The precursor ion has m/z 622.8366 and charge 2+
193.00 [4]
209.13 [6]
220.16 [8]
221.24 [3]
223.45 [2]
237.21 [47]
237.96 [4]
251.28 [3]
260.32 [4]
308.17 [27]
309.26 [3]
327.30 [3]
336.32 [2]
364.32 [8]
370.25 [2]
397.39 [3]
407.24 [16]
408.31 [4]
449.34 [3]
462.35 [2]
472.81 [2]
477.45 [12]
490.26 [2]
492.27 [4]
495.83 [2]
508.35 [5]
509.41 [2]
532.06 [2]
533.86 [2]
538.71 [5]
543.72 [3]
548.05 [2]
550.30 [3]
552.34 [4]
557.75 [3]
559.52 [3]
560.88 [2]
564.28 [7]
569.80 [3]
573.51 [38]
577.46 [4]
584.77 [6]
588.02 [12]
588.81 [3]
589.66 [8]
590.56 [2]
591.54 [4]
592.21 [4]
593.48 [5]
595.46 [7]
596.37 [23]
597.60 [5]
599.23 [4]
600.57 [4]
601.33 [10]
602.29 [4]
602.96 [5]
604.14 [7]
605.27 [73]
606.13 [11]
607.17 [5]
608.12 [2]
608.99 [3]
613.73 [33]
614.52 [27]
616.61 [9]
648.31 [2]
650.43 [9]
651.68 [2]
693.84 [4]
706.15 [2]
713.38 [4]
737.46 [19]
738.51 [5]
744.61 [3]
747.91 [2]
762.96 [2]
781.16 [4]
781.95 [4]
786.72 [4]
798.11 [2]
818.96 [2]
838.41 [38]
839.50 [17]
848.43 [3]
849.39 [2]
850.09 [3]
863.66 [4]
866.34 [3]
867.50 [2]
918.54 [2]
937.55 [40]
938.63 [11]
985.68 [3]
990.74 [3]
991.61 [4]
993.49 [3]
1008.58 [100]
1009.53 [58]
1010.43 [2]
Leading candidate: VHAVTSGTMTLK (prob. 99%)
PTMs: none
Elemental formula: C53H93N15O17S
Matched intensity: 54%
Bond coverage: 9 of 11
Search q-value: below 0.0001
Residues the ladder does not order: M9-T10, L11-K12
Interpreted peaks:
a2 209.13
b2 237.21
y2 260.32
b3 308.17
b4 407.24
b4 isotope 408.31
b5-H2O 490.26
y4 492.27
b5 508.35
b5 isotope 509.41
y11++ 573.51
y5 593.48
p-H2O++ 613.73
y6 650.43
y7 737.46
y7 isotope 738.51
y8 838.41
y8 isotope 839.50
y9 937.55
y9 isotope 938.63
y10 1008.58
y10 isotope 1009.53

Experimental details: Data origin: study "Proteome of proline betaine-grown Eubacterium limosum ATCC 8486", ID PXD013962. Sampled organism(s): Eubacterium limosum. The study asks which enzymes let the human gut acetogen Eubacterium limosum demethylate proline betaine to N-methyl proline. Cells grown on defined medium with proline betaine were profiled by proteomics, and the proteomes were compared with lactate-grown cells to find the proline betaine:tetrahydrofolate methyltransferase system. The sample: strain: ATCC 8486; material: cells; medium: defined medium with 50 mM proline betaine; treatment: growth substrate proline betaine. The protease here was trypsin. Data were collected on Orbitrap Fusion. The fragment scans are low resolution (about ±0.5 m/z).